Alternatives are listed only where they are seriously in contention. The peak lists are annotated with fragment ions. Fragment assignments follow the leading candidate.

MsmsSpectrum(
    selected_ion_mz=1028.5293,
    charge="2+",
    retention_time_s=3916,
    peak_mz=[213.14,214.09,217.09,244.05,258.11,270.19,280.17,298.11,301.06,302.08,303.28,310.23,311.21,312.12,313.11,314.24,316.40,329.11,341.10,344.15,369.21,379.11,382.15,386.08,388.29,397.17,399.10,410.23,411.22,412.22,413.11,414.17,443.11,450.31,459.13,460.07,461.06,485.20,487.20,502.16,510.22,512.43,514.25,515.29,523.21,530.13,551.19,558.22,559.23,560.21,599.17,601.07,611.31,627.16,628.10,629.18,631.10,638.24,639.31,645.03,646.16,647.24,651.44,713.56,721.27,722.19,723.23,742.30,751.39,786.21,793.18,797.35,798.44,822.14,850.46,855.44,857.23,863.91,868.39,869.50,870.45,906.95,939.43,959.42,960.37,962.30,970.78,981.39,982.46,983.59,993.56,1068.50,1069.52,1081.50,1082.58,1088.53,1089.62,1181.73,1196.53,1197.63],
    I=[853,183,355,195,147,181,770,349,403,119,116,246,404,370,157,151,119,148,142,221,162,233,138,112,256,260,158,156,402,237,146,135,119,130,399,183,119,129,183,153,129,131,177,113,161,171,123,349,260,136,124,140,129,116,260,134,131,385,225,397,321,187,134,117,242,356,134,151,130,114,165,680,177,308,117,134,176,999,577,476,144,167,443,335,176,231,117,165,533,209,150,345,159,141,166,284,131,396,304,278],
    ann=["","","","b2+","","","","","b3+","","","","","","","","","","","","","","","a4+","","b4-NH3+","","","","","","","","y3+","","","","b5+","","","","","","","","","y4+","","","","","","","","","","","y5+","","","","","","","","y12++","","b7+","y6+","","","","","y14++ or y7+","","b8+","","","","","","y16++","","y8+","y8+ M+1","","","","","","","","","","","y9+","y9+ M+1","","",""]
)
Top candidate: DQGLAEQILEHAISTFQR
Certainty: 0.99
Calculated mass: 2055.0385 Da | Explained intensity: 16% | Cleavages seen: 12 of 17 | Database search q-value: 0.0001 | Protein's organism: Bacillus subtilis

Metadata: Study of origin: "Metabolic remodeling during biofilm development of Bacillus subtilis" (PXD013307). Taxon: Bacillus subtilis subsp. subtilis NCIB 3610 = ATCC 6051 = DSM 10. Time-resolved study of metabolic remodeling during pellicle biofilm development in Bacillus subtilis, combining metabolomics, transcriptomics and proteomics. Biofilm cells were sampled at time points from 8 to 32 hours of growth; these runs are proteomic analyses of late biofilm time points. Conditions of this sample: strain: NCIB 3610; material: pellicle biofilm cells; time: 32 h. Proteins were cut into peptides with trypsin. Fragmentation by HCD. The fragment scans are low resolution (about ±0.5 m/z).